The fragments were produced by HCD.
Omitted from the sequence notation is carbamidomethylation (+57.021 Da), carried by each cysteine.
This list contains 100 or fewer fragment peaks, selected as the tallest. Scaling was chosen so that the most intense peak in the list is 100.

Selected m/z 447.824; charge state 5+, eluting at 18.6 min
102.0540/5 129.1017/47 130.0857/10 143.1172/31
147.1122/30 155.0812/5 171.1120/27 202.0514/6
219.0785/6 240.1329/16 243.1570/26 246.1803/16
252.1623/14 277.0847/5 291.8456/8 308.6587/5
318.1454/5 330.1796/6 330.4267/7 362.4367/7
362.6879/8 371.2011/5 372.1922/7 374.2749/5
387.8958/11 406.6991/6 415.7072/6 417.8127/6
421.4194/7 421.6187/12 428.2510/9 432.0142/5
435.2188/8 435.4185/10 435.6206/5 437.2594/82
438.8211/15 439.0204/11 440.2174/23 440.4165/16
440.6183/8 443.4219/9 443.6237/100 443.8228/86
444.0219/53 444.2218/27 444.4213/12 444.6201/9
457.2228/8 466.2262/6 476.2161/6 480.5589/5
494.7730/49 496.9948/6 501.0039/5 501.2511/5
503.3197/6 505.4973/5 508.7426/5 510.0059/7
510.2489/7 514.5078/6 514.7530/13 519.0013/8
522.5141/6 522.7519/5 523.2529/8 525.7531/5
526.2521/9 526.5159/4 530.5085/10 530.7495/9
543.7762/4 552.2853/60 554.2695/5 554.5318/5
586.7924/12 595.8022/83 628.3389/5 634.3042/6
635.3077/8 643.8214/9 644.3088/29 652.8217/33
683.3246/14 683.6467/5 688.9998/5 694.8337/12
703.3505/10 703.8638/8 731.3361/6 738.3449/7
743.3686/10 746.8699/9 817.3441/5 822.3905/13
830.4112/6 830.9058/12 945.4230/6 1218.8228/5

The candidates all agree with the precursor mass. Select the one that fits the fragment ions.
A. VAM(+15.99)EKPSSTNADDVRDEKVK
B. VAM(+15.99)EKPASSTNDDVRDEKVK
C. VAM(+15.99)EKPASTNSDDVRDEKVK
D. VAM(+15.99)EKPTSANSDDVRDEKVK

(C)

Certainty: firm
Annotated peaks: 102.0540 imm(E) | 129.1017 y1-H2O | 130.0857 y1-NH3 | 143.1172 a2 | 147.1122 y1 | 171.1120 b2 | 219.0785 AM(+15.99) internal | 243.1570 y4-H2O^2 | 246.1803 y2 | 252.1623 y4^2 | 277.0847 M(+15.99)E internal | 291.8456 y7^3 | 318.1454 b3 | 330.1796 y8^3 | 371.2011 DVR internal | 372.1922 b7^2 | 374.2749 y3 | 406.6991 b8-H2O^2 | 415.7072 b8^2 | 428.2510 y7-H2O^2 | 437.2594 y7^2 | 444.2218 prec-H2O^5 | 444.4213 prec-NH3^5 | 444.6201 prec-NH3^5+i | 457.2228 b9-H2O^2 | 466.2262 b9^2 | 476.2161 AM(+15.99)EK internal | 494.7730 y8^2 | 503.3197 y4 | 523.2529 b10^2 | 543.7762 y9-NH3^2 | 552.2853 y9^2 | 554.2695 y15^3 | 586.7924 y10-H2O^2 | 595.8022 y10^2 | 643.8214 y11-H2O^2 | 644.3088 y11-NH3^2 | 652.8217 y11^2 | 688.9998 y18^3 | 694.8337 y12-NH3^2 | 703.3505 y12^2 | 731.3361 b14^2 | 738.3449 y13-NH3^2 | 743.3686 b7 | 746.8699 y13^2 | 822.3905 y15-NH3^2 | 830.4112 b8 | 830.9058 y15^2